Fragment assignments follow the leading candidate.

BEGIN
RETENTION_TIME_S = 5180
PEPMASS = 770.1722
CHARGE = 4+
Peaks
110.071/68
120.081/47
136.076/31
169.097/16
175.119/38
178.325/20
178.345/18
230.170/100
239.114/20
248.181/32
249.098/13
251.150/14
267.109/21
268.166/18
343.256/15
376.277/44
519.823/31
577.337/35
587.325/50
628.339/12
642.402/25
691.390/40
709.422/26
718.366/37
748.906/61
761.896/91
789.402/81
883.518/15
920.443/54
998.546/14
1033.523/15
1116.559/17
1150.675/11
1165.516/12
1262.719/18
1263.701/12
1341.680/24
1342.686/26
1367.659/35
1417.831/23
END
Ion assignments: 110.071 = immonium H; 120.081 = immonium F; 136.076 = immonium Y; 175.119 = y1; 230.170 = intact tag; 268.166 = internal-PAV; 343.256 = b1; 587.325 = b3; 709.422 = y10(2+); 718.366 = b4; 789.402 = b5; 920.443 = b6; 1033.523 = b7; 1116.559 = b8-18; 1150.675 = y7; 1417.831 = y10
Assignment: (+229.16)-IEDMAMLTFLHEPAVLYNLK(+229.16)DR
Confidence: fairly confident
Chemical formula: C134[13C]8H227N31[15N]2O38S2; Theoretical neutral mass: 3076.6495 Da; Bond coverage: 9 of 21; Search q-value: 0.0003; From protein: Myosin-7 (MYH7, P12883); Precursor neutral mass: 3076.660 Da

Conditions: Source species: Homo sapiens. Experimental condition: material: lower extremity artery. The peptides come from proteins digested with trypsin. Which instrument and fragmentation? TripleTOF 5600 and HCD.